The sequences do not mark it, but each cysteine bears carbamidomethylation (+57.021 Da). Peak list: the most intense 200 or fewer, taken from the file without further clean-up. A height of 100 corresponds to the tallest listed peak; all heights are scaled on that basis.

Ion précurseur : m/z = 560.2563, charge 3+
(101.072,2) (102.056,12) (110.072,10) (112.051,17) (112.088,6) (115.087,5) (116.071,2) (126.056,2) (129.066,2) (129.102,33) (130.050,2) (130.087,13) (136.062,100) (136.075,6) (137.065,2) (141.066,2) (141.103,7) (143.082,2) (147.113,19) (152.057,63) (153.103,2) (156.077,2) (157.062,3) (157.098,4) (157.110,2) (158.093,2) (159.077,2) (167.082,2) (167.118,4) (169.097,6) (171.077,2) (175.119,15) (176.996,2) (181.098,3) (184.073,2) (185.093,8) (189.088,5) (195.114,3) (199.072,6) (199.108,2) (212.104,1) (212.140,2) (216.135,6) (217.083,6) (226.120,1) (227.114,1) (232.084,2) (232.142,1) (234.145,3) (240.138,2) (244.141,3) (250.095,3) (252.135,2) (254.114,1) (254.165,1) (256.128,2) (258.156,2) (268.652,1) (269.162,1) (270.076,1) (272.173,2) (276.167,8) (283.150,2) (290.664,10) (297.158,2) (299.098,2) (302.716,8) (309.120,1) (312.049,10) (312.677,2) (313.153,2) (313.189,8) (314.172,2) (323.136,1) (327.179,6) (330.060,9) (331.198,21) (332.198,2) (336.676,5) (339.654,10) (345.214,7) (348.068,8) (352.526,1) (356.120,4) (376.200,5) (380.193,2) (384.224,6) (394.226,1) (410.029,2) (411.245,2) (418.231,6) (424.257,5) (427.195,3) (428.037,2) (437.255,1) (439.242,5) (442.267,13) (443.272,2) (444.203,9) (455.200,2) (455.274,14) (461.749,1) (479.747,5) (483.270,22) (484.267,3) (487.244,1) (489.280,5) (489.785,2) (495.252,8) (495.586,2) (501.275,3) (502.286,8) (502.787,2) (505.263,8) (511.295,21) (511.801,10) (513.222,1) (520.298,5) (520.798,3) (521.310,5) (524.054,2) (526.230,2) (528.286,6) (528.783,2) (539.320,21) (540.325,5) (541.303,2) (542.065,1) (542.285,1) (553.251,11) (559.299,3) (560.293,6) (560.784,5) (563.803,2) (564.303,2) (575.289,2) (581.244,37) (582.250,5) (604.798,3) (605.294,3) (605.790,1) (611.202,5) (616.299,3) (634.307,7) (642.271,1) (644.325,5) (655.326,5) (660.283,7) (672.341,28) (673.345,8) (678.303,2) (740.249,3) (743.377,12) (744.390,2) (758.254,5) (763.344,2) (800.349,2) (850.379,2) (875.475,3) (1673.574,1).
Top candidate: NS(+79.97)DGVAPSKAPAQGSGR (90%)
Monoisotopic mass: 1677.7472 Da | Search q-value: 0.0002 | Observed mass: 1677.747 Da
Peak annotations:
175.119,y1
232.142,y2
376.200,y4
575.289,y6
672.341,y7
336.676,y7^2+
743.377,y8
528.286,y11^2+
563.803,y12^2+
157.110,y1-18
158.093,y1-17
655.326,y7-17
184.073,b2-98
299.098,b3-98
356.120,b4-98
526.230,b6-98
101.072,immonium Q
112.088,immonium R-17
528.783,y11^2+ M+1
564.303,y12^2+ M+1
673.345,y7 M+1

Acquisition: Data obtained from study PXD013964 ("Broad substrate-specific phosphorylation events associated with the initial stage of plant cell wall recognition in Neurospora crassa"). The sample originates from Neurospora crassa. Sample details: strain: FGSC 2489; genotype: wild type; medium: Vogel's salts, pre-grown on 2% sucrose; treatment: D-glucose; dose: 2 mM; time: 2 minute; extract: IMAC phosphopeptide enrichment. Cleaved with trypsin. Run on Q Exactive.